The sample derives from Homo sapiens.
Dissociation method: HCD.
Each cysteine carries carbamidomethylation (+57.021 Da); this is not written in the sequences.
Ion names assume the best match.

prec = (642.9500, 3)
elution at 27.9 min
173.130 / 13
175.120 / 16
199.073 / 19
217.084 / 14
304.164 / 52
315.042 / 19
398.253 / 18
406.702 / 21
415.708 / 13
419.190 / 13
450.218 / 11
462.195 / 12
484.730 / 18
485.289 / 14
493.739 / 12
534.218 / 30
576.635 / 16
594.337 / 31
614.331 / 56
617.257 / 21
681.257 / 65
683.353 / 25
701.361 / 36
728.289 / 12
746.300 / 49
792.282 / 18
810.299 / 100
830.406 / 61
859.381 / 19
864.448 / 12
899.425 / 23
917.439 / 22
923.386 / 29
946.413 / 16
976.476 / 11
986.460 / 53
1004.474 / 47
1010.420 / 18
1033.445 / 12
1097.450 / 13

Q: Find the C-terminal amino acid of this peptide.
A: Arginine (R)

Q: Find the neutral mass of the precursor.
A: 1925.828 Da = 3 × (m/z − 1.00728).

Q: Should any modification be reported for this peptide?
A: Yes, the peptide is modified: oxidation on M12.

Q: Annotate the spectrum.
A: 175.120 is y1+; 199.073 is int(SE-H2O); 217.084 is int(SE); 304.164 is y2+; 398.253 is b3+; 406.702 is b7-H2O++; 415.708 is b7++; 419.190 is y3+; 450.218 is b8-H2O++; 462.195 is y7++; 485.289 is b4+; 493.739 is b9-H2O++; 534.218 is y4+; 614.331 is b5+; 617.257 is y5-CH4SO+; 681.257 is y5+; 683.353 is b6-H2O+; 701.361 is b6+; 746.300 is y6-CH4SO+; 792.282 is y6-H2O+; 810.299 is y6+; 830.406 is b7+; 859.381 is y7-CH4SO+; 899.425 is b8-H2O+; 917.439 is b8+; 923.386 is y7+; 946.413 is y8-CH4SO+; 976.476 is a9+; 986.460 is b9-H2O+; 1004.474 is b9+; 1010.420 is y8+; 1033.445 is y9-CH4SO+; 1097.450 is y9+

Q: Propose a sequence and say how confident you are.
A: RQLSESESSLEM(+15.99)DDER, 0.90

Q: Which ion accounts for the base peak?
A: The m/z 810.299 peak is y6+, meaning the last 6 residues (EMDDER), charge 1+.

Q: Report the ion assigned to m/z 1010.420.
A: It is y8+ at m/z 1010.420: the last 8 residues (SLEMDDER), charge 1+.

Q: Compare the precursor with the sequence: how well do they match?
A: Against the calculated m/z of 642.9497, the error is +0.5 ppm.